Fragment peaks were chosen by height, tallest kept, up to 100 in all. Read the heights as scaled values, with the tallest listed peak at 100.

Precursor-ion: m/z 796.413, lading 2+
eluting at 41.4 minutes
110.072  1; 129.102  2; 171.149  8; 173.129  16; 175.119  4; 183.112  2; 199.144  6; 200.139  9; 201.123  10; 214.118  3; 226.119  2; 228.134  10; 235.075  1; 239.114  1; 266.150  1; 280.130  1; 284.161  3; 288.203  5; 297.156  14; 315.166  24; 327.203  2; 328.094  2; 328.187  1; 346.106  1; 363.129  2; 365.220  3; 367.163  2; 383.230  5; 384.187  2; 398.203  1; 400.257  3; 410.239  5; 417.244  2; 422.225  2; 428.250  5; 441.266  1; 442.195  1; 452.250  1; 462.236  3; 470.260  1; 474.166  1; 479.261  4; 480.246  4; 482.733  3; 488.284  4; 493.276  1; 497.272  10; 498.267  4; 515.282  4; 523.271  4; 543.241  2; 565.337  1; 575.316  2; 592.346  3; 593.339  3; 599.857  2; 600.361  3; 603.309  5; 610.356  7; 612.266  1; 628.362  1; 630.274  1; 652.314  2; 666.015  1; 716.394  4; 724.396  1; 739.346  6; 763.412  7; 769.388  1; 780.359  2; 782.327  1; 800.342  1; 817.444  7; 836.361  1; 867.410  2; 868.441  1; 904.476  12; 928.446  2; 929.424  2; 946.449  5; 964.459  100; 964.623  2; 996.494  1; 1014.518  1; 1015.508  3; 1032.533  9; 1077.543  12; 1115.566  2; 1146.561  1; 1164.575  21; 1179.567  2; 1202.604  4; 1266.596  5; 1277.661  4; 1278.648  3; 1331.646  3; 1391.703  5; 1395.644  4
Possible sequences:
* TVNLSIPQSETSSTK [firm]
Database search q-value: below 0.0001
Protein match: AMP deaminase 1 (Ampd1, Q3V1D3)
Residues: 79-93
Organism: Mus musculus
Annotated peaks:
129.102 y1-H2O
173.129 a2
183.112 b2-H2O
200.139 int NL-CO
201.123 b2
214.118 int VN
226.119 int PQ
228.134 int NL
297.156 b3-H2O
315.166 b3
327.203 int VNL
400.257 a4
410.239 b4-H2O
422.225 y4
428.250 b4
442.195 int PQSE
482.733 y9(2+)
497.272 b5-H2O
515.282 b5
523.271 y5
543.241 int PQSET
610.356 b6-H2O
628.362 b6
630.274 int PQSETS
652.314 y6
739.346 y7
867.410 y8
946.449 y9-H2O
964.459 y9
1077.543 y10
1146.561 y11-H2O
1164.575 y11
1277.661 y12
1391.703 y13
Likely co-fragmented peptide: VVESM[+15.9949]QSTLDAEIR, 2+, precursor 797.39. Ions: y1 175.119, b2 199.144, y2 288.203, b3 328.187, y3 417.244, y4 488.284, y5 603.309, y6 716.394, y7 817.444, y8 904.476, y9 1032.533, y10 1179.567, y11 1266.596, y12 1395.644

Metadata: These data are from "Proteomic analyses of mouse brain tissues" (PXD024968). Sample origin: Mus musculus. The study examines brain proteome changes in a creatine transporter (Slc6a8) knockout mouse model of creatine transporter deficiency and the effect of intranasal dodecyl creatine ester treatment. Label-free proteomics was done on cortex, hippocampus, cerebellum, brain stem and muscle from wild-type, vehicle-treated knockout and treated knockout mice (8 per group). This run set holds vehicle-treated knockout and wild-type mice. Cleavage enzyme: trypsin. The peptide ions were fragmented by HCD; the mass spectrometer was Q Exactive HF.